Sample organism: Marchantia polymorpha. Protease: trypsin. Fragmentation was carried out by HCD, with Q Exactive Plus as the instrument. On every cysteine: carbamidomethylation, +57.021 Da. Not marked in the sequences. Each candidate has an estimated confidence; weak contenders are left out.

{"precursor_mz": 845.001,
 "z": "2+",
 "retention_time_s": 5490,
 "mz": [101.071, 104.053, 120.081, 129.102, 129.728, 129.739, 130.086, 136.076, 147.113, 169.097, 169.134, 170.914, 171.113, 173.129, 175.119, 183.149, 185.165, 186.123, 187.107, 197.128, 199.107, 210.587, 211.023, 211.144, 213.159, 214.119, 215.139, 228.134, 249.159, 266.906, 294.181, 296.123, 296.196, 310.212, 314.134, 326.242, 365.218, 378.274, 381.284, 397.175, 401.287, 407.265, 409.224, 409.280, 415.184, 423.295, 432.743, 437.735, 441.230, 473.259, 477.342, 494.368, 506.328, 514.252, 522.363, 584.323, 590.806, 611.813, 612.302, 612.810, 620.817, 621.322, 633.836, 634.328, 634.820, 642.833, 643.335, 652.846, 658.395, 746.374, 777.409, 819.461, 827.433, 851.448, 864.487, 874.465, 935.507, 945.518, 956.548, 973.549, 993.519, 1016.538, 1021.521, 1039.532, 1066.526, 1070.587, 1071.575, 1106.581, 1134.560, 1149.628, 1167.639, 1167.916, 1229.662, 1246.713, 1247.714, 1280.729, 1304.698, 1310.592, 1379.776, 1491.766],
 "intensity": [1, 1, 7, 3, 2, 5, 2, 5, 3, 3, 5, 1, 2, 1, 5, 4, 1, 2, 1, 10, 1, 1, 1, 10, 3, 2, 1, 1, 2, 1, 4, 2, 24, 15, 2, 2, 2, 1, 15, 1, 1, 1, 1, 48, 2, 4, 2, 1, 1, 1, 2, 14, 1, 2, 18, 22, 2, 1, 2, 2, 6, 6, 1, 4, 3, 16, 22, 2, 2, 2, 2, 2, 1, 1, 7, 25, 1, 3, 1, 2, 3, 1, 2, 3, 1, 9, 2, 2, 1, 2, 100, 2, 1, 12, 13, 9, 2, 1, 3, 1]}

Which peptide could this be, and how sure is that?
LPVVLPPVPPAVSEFK
Match confidence: 99%

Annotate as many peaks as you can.
imm(F) (120.081); y1-H2O (129.102); y1-NH3 (130.086); y1 (147.113); internal PA (169.097); internal PV-CO (169.134); internal AV (171.113); a2 (183.149); internal VL-CO (185.165); internal VS (187.107); internal PV (197.128); b2 (211.144); internal VL (213.159); y2 (294.181); internal PVV (296.196); b3 (310.212); internal VPPA (365.218); a4 (381.284); internal VLPP (407.265); b4 (409.280); y8(2+) (437.735); a5 (494.368); b5 (522.363); y11(2+) (584.323); y7 (777.409); y8 (874.465); y10 (1070.587); y11-H2O (1149.628); y11 (1167.639); y12 (1280.729)

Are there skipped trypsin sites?
Zero.

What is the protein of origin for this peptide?
Ribosomal protein L46 N-terminal domain-containing protein (AXG93_4448s1110, A0A176VFV7), residues 63 to 78.